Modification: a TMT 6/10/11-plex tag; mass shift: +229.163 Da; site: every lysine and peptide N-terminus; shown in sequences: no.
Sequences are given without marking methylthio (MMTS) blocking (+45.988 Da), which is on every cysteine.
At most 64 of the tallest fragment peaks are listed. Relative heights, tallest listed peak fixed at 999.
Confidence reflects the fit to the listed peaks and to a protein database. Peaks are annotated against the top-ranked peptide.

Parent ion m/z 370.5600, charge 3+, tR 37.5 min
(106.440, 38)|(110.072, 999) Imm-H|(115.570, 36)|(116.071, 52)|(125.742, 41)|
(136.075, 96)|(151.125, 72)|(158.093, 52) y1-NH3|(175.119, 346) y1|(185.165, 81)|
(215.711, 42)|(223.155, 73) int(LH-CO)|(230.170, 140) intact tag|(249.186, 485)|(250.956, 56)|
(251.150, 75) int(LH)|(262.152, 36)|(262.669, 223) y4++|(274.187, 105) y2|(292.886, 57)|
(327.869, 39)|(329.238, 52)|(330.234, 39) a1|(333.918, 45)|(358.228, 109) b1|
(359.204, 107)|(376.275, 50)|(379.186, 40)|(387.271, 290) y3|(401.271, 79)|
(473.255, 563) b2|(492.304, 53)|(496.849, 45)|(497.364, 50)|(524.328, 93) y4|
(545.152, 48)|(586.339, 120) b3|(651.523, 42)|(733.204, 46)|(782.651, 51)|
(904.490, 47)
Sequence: QDLHLVR
Match confidence: confident, 98%
Other possibilities: none close
Elemental formula: C46[13C]4H85N14[15N]O13; Mass error: +2.3 ppm; Explained intensity: 63%; Neutral mass: 1108.658 Da; Order not shown by the fragments: none

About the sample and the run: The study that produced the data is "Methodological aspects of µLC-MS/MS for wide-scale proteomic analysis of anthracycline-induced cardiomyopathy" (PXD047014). Taxon: Oryctolagus cuniculus. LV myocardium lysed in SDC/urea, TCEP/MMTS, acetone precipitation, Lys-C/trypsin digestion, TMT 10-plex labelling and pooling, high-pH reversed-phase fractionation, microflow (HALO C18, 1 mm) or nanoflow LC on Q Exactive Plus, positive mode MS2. The digesting enzyme was trypsin. Fragmentation mode: HCD.